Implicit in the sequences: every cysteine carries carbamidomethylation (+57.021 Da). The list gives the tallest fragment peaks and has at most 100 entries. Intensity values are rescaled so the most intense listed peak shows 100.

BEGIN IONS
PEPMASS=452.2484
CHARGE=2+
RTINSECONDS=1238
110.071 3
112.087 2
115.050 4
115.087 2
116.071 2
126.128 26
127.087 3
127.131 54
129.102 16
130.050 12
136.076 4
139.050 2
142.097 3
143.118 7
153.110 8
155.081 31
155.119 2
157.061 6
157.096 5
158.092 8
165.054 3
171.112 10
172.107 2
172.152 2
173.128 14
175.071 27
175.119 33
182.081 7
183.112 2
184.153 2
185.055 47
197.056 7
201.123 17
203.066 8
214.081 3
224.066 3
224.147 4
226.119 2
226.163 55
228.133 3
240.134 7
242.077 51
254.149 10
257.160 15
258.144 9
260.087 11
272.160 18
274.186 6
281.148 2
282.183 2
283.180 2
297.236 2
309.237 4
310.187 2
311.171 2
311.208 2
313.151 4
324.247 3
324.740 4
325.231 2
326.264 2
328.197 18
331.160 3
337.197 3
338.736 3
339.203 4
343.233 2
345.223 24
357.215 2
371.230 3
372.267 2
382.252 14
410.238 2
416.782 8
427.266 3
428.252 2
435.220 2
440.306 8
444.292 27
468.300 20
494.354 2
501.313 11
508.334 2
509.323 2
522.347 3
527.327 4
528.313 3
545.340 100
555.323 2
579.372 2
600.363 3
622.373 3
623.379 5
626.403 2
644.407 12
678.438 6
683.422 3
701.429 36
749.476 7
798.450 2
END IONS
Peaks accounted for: 175.119 [y1 +R], 274.186 [y2 +V], 345.223 [y3 +A], 444.292 [y4 +V], 545.340 [y5 +T], 644.407 [y6 +V], 701.429 [y7 +G], 203.066 [b2 +DS], 260.087 [b3 +G], 158.092 [y1-NH3], 257.160 [y2-NH3], 328.197 [y3-NH3], 427.266 [y4-NH3], 527.327 [y5-H2O], 528.313 [y5-NH3], 626.403 [y6-H2O], 683.422 [y7-H2O], 185.055 [b2-H2O], 242.077 [b3-H2O], 175.071 [a2], 129.102 [int(GV-CO)], 143.118 [int(VA-CO)], 157.096 [int(GV)], 171.112 [int(VA)], 173.128 [int(VT-CO)], 183.112 [int(VT-H2O)], 201.123 [int(VT)], 240.134 [int(GVT-H2O)], 254.149 [int(TVA-H2O)], 258.144 [int(GVT)], 272.160 [int(TVA)], 357.215 [int(GVTV)], 371.230 [int(VTVA)], 112.087 [imm R-NH3]
Rank 1: DSGVTVAVR
Probability: 0.99
Mods: none | Molecular formula: C37H66N12O14 | Explained intensity: 58% | Bonds covered: 7 of 8 | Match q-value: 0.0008 | Protein match: GuaB3 family IMP dehydrogenase-related protein (KCV87_23315, A0AA45L2Q8) | Species: Actinosynnema pretiosum | Order taken from the database: D1-S2

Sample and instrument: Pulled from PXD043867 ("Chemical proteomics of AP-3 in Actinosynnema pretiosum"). Taxonomy: Actinosynnema pretiosum. Sample details: strain: ATCC 31280; material: mycelium cell lysate; genotype: wild type; extract: photoaffinity probe pull-down, streptavidin enrichment; tmt mix: dead-YNE control probe (126) and QG-YNE AP-3 probe (127). The peptides come from proteins digested with trypsin. Mass spectrometer Orbitrap Fusion Lumos, fragmentation HCD.